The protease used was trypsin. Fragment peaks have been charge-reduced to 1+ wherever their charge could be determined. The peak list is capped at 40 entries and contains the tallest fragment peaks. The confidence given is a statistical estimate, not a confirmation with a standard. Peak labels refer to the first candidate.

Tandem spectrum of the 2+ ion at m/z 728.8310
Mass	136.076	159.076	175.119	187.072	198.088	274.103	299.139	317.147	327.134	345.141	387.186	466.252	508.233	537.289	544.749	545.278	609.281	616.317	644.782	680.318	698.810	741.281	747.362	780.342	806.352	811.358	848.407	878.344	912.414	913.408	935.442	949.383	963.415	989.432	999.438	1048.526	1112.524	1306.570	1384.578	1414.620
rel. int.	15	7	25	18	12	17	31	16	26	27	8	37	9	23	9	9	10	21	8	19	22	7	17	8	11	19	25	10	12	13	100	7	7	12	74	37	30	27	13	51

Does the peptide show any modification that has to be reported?
Yes (oxidation on M12).

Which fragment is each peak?
175.119 (y(1) +R) | 508.233 (y(3) +WM(+15.99)) | 609.281 (y(4) +T) | 680.318 (y(5) +A) | 811.358 (y(6) +M) | 912.414 (y(7) +T) | 999.438 (y(8) +S) | 1112.524 (y(9) +I) | 159.076 (b(2) +AS) | 345.141 (b(4) +GE) | 616.317 (y(5)-CH4SO) | 747.362 (y(6)-CH4SO) | 848.407 (y(7)-CH4SO) | 935.442 (y(8)-CH4SO) | 1048.526 (y(9)-CH4SO) | 198.088 (b(3)-H2O) | 327.134 (b(4)-H2O) | 317.147 (a(4)) | 274.103 (SGE internal) | 387.186 (SGEI internal)

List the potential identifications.
ASGEISTMATWM(+15.99)R
Confidence: 0.99